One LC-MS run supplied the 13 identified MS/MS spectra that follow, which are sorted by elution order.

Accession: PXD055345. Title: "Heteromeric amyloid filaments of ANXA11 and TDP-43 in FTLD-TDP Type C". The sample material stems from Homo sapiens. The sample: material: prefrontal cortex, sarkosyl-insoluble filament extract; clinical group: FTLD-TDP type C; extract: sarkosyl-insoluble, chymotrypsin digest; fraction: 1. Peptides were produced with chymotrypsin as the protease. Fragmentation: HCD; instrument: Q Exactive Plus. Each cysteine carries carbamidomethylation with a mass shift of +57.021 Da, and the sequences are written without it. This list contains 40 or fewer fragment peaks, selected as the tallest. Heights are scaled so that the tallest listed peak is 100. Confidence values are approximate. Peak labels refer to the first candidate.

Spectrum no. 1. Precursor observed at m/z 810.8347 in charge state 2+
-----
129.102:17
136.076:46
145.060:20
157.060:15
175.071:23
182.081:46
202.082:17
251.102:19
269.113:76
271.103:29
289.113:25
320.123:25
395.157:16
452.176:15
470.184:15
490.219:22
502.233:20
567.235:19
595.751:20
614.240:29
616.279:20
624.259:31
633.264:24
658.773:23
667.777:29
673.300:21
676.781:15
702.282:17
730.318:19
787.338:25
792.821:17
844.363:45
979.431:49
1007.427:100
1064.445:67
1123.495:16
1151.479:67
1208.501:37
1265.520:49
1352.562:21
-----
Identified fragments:
182.081  y1
269.113  y2
470.184  y5
614.240  y7
145.060  b2
202.082  b3
502.233  b6
616.279  b8
673.300  b9
730.318  b10
787.338  b11
844.363  b12
1007.427  b13
1064.445  b14
1151.479  b15
1208.501  b16
1265.520  b17
633.264  b17²⁺
1352.562  b18
676.781  b18²⁺
251.102  y2-H2O
395.157  y4-H2O
452.176  y5-H2O
567.235  b15-H2O²⁺
595.751  b16-H2O²⁺
624.259  b17-H2O²⁺
667.777  b18-H2O²⁺
979.431  a13
157.060  internal SS-H2O
175.071  internal SS
289.113  internal SGGS
136.076  Y immonium
Suggested sequence: SGGGSRGGGGGGYGSGGSSY
Assignment confidence: 0.90
Mods: none
Monoisotopic mass: 1619.6560 Da

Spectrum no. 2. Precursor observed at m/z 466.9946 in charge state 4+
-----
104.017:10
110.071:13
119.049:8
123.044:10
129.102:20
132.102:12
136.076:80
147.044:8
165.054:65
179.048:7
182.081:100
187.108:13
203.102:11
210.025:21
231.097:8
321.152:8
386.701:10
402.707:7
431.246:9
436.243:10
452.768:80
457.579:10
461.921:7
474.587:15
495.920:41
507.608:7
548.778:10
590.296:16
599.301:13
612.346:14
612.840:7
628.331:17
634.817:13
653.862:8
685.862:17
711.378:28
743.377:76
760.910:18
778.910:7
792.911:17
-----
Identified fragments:
182.081  y1
231.097  b2
612.346  b11²⁺
685.862  b12²⁺
457.579  b12³⁺
743.377  b13²⁺
495.920  b13³⁺
792.911  b14²⁺
203.102  a2
110.071  H immonium
136.076  Y immonium
Suggested sequence: TEHAKRKTVTAM(ox)DVVY
Assignment confidence: 0.90
Mods: oxidation on M12
Monoisotopic mass: 1863.9513 Da
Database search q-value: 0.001
Species: Homo sapiens

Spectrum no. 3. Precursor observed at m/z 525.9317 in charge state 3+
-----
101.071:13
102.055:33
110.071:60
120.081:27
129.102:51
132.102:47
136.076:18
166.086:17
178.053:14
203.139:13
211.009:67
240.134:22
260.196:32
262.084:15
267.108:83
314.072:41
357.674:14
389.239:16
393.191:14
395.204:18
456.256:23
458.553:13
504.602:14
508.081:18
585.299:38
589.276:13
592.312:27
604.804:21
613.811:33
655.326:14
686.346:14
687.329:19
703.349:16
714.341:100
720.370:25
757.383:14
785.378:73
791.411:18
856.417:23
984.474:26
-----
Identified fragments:
132.102  y1
203.139  y2
592.312  y5
720.370  y6
791.411  y7
456.256  b4
585.299  b5
714.341  b6
357.674  b6²⁺
785.378  b7
393.191  b7²⁺
856.417  b8
984.474  b9
613.811  b11²⁺
687.329  b12²⁺
703.349  y6-NH3
604.804  b11-H2O²⁺
686.346  a6
757.383  a7
504.602  parent-CH4SO³⁺
262.084  internal NM(ox)
101.071  Q immonium
102.055  E immonium
Suggested sequence: ARVEEEAAQKNM(ox)AL
Assignment confidence: 0.99
Mods: oxidation on M12
Monoisotopic mass: 1574.7723 Da
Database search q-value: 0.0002
Species: Homo sapiens

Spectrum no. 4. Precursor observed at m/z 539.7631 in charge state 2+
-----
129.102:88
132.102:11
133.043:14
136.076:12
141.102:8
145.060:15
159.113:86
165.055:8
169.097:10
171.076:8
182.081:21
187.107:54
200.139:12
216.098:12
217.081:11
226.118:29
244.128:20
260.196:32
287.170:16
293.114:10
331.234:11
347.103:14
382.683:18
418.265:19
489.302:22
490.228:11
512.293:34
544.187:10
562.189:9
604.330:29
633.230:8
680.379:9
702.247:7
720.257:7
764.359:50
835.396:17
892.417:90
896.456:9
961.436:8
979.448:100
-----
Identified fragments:
132.102  y1
260.196  y2
331.234  y3
418.265  y4
489.302  y5
604.330  y6
764.359  y7
382.683  y7²⁺
835.396  y8
892.417  y9
979.448  y10
490.228  y10²⁺
187.107  b2
244.128  b3
961.436  y10-H2O
169.097  b2-H2O
226.118  b3-H2O
159.113  a2
145.060  internal SG
200.139  internal AK
216.098  internal SGA
287.170  internal SAK
347.103  internal ACD
133.043  C(cam) immonium
Suggested sequence: VSGACDASAKL
Assignment confidence: 0.99
Mods: only the fixed ones
Monoisotopic mass: 1077.5125 Da
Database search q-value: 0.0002
Species: Homo sapiens

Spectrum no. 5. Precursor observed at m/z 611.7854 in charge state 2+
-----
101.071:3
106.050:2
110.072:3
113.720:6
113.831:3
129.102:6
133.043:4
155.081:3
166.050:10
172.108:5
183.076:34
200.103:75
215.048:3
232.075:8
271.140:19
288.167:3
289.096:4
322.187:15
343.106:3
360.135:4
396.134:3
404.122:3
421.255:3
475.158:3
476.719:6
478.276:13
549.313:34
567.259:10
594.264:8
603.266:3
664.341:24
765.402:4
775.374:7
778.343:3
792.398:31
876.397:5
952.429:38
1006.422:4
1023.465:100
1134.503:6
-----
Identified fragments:
322.187  y2
421.255  y3
478.276  y4
549.313  y5
664.341  y6
792.398  y7
952.429  y8
476.719  y8²⁺
1023.465  y9
200.103  b2
271.140  b3
775.374  y7-NH3
1134.503  y10-NH3
567.259  y10-H2O²⁺
183.076  b2-NH3
172.108  a2
603.266  parent-NH3²⁺
232.075  internal AC
289.096  internal CQ
360.135  internal QAC
404.122  internal CQD
475.158  internal ACQD
101.071  Q immonium
133.043  C(cam) immonium
Suggested sequence: AQACQDAGVRF
Assignment confidence: 0.99
Mods: only the fixed ones
Monoisotopic mass: 1221.5561 Da
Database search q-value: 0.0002
Species: Homo sapiens

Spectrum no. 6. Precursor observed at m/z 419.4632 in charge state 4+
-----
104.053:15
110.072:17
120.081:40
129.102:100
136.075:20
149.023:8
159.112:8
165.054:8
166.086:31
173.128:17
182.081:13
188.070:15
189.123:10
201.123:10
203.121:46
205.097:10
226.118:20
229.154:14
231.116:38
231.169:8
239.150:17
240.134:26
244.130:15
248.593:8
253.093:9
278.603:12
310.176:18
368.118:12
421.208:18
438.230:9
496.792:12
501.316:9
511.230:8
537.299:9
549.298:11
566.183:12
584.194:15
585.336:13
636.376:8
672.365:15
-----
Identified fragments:
182.081  y1
310.176  y2
438.230  y3
537.299  y4
636.376  y5
496.792  y8²⁺
368.118  b3
584.194  b5
421.208  y3-NH3
566.183  b5-H2O
511.230  b9-H2O²⁺
110.072  H immonium
136.075  Y immonium
Suggested sequence: DDHDTVDKIVVQKY
Assignment confidence: 0.99
Mods: none
Monoisotopic mass: 1673.8261 Da
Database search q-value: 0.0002
Species: Homo sapiens

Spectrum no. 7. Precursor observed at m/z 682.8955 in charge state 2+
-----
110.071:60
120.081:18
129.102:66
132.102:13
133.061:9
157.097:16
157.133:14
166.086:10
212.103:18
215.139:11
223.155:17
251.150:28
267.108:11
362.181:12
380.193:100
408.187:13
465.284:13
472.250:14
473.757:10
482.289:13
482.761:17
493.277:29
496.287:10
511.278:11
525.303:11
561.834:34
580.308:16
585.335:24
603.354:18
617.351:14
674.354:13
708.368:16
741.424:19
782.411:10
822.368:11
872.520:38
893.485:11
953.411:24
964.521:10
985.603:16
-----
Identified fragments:
132.102  y1
872.520  y10
985.603  y11
561.834  y12²⁺
380.193  b3
493.277  b4
580.308  b5
708.368  b7
893.485  b9
964.521  b10
482.761  b10²⁺
617.351  b13²⁺
362.181  b3-H2O
473.757  b10-H2O²⁺
215.139  a2
465.284  a4
129.102  internal GV-CO
157.097  internal GV
223.155  internal HL-CO
251.150  internal HL
267.108  internal EH
110.071  H immonium
Suggested sequence: LEHLSGAGKAIGVL
Assignment confidence: 0.99
Mods: none
Monoisotopic mass: 1363.7823 Da
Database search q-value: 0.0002
Species: Homo sapiens

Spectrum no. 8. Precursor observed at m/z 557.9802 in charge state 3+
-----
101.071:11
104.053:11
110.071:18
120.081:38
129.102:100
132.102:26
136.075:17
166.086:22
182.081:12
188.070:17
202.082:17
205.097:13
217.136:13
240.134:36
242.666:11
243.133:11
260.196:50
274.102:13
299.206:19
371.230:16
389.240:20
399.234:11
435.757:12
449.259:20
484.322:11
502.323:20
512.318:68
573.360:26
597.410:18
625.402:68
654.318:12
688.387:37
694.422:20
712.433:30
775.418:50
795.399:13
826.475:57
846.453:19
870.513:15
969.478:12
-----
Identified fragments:
132.102  y1
260.196  y2
389.240  y3
502.323  y4
573.360  y5
688.387  y6
775.418  y7
846.453  y8
399.234  b3
512.318  b4
625.402  b5
712.433  b6
826.475  b7
449.259  b8²⁺
371.230  y3-H2O
694.422  b6-H2O
484.322  a4
597.410  a5
202.082  internal SN
243.133  internal EL
274.102  internal ASD
Suggested sequence: IRELISNASDALEKL
Assignment confidence: 0.99
Mods: none
Monoisotopic mass: 1670.9203 Da
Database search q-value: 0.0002
Species: Homo sapiens

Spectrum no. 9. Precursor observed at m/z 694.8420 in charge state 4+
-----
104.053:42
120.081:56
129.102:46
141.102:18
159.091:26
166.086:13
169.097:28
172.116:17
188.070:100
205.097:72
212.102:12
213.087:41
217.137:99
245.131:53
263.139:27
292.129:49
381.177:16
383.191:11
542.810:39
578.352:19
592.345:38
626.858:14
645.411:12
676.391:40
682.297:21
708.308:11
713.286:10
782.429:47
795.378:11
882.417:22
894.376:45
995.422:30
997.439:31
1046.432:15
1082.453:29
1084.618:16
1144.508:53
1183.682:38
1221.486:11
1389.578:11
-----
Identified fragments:
205.097  y1
292.129  y2
708.308  y5
894.376  y7
995.422  y8
1082.453  y9
713.286  y12²⁺
645.411  b6
1084.618  b11
542.810  b11²⁺
1183.682  b12
592.345  b12²⁺
676.391  b14²⁺
782.429  b16²⁺
141.102  internal PA-CO
169.097  internal PA
212.102  internal GPG
213.087  internal PD
381.177  internal PAPD
383.191  internal PGID
104.053  M immonium
120.081  F immonium
159.091  W immonium
Suggested sequence: AKKGFIGPGIDVPAPDMSTGEREMSW
Assignment confidence: 0.90
Mods: none
Monoisotopic mass: 2775.3360 Da
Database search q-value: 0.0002
Species: Homo sapiens

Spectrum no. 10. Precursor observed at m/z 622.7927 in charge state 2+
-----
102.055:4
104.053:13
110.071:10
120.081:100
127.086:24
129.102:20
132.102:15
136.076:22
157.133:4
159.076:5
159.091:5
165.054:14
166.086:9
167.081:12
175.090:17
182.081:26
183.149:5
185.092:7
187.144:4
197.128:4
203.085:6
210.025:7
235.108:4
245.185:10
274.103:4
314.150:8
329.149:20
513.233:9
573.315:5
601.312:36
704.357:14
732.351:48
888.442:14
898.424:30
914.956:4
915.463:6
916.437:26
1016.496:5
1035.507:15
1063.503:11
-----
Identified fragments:
182.081  y1
329.149  y2
513.233  y4
601.312  b5
732.351  b6
916.437  b8
1063.503  b9
898.424  b8-H2O
573.315  a5
704.357  a6
888.442  a8
1035.507  a9
167.081  internal PS-H2O
185.092  internal PS
235.108  internal SF
102.055  E immonium
104.053  M immonium
120.081  F immonium
136.076  Y immonium
Suggested sequence: RAIMEMPSFY
Assignment confidence: 0.90
Mods: none
Monoisotopic mass: 1243.5730 Da
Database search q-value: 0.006
Species: Homo sapiens

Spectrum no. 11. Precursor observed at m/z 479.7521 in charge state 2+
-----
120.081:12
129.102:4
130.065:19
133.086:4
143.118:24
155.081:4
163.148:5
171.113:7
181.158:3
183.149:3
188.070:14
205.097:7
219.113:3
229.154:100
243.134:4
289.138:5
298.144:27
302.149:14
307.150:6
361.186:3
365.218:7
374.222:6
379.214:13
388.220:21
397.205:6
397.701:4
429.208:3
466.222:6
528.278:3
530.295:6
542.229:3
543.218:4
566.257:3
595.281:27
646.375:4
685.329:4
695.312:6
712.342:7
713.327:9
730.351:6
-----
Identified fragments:
229.154  y2
530.295  y5
171.113  b2
429.208  b5
730.351  b8
566.257  b7-NH3
712.342  b8-H2O
713.327  b8-NH3
143.118  a2
155.081  internal PG
205.097  internal GF
302.149  internal PGF
120.081  F immonium
Suggested sequence: GLGNSPGFPL
Assignment confidence: 0.90
Mods: none
Monoisotopic mass: 957.4920 Da
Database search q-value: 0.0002
Species: Homo sapiens

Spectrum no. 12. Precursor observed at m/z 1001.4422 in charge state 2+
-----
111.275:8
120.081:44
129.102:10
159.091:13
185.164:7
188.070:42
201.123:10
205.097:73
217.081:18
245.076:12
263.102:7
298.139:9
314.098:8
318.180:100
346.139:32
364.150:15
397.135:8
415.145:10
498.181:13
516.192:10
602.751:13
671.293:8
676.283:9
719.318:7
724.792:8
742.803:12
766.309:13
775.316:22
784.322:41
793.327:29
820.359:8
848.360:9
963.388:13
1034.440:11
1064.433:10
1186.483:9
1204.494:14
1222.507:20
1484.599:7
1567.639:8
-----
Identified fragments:
205.097  y1
318.180  y2
245.076  b2
719.318  b7
848.360  b8
963.388  b9
1064.433  b10
1222.507  b12
1484.599  b14
742.803  b14²⁺
793.327  b15²⁺
314.098  b3-H2O
415.145  b4-H2O
516.192  b5-H2O
1204.494  b12-H2O
602.751  b12-H2O²⁺
676.283  b13-H2O²⁺
1567.639  b15-H2O
784.322  b15-H2O²⁺
217.081  a2
201.123  internal TV
263.102  internal FD
346.139  internal TFD-H2O
364.150  internal TFD
120.081  F immonium
159.091  W immonium
Suggested sequence: EDSTTGKEDTGTFDTVLW
Assignment confidence: 0.90
Mods: none
Monoisotopic mass: 2000.8851 Da
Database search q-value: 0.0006
Species: Homo sapiens

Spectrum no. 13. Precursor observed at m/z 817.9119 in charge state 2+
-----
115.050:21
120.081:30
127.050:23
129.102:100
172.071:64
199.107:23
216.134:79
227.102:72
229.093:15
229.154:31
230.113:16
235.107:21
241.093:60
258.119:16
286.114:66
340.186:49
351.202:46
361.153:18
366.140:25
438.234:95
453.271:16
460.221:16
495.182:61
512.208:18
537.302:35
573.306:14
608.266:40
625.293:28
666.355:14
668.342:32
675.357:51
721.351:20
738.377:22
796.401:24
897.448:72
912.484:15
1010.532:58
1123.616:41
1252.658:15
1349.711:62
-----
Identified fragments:
351.202  y3
438.234  y4
537.302  y5
668.342  y6
796.401  y7
897.448  y8
1010.532  y9
1123.616  y10
1252.658  y11
1349.711  y12
675.357  y12²⁺
115.050  b2
172.071  b3
286.114  b4
512.208  b6
625.293  b7
738.377  b8
666.355  y12-H2O²⁺
366.140  b5-NH3
495.182  b6-NH3
608.266  b7-NH3
721.351  b8-NH3
258.119  a4
199.107  internal PE-CO
216.134  internal SK
227.102  internal PE
229.093  internal GGN
230.113  internal TQ
340.186  internal PEL
361.153  internal TQM
453.271  internal PELL
460.221  internal TQMV
120.081  F immonium
Suggested sequence: GGGNPELLTQMVSKGF
Assignment confidence: 0.99
Mods: none
Monoisotopic mass: 1633.8134 Da
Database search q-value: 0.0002
Species: Homo sapiens